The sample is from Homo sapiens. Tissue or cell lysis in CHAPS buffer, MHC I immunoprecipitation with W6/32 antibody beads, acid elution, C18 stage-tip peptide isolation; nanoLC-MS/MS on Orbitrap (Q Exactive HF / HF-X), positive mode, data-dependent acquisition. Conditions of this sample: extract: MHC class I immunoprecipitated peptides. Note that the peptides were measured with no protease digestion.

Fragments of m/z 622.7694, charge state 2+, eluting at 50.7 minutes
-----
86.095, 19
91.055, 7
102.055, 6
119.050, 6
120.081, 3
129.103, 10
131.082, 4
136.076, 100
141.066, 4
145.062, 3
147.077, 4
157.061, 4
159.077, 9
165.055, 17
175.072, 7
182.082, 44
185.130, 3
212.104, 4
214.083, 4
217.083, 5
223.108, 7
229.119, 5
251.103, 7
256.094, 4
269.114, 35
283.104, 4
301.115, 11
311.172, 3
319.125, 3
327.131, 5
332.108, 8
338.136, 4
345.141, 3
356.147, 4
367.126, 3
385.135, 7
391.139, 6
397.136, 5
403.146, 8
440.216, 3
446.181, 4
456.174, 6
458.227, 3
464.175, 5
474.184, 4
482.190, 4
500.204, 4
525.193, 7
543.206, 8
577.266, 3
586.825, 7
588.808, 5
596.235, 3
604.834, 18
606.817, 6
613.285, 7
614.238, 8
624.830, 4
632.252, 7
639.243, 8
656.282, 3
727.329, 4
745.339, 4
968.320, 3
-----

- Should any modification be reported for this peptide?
  No, nothing to report.

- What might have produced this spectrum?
  ASEDASALGSSSY, probability 99%

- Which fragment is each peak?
  86.095 -> immonium L/I, 102.055 -> immonium E, 131.082 -> a2, 136.076 -> immonium Y, 141.066 -> b2-H2O, 145.062 -> int(GS), 147.077 -> int(SS-CO), 157.061 -> int(SS-H2O), 159.077 -> b2, 175.072 -> int(SS), 182.082 -> y1, 185.130 -> int(AL), 217.083 -> int(SE), 251.103 -> y2-H2O, 269.114 -> y2, 319.125 -> int(GSSS), 332.108 -> int(SED), 338.136 -> y3-H2O, 345.141 -> int(DASA), 356.147 -> y3, 385.135 -> b4-H2O, 403.146 -> b4, 456.174 -> b5-H2O, 474.184 -> b5, 482.190 -> y5-H2O, 500.204 -> y5, 543.206 -> b6-H2O, 613.285 -> y6, 614.238 -> b7-H2O, 632.252 -> b7, 727.329 -> b8-H2O, 745.339 -> b8

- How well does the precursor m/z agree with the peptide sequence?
  The calculated m/z equals 622.7675; accordingly, the error equals +3.1 ppm.

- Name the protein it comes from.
  Probable RNA-binding protein 19 (RBM19, Q9Y4C8), residues 484 to 496.

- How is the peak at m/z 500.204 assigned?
  m/z 500.204 is identified as y5, representing the last 5 residues (GSSSY), charge 1+.

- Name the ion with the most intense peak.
  The peak at m/z 136.076 comes from immonium Y, that is, the immonium ion of tyrosine.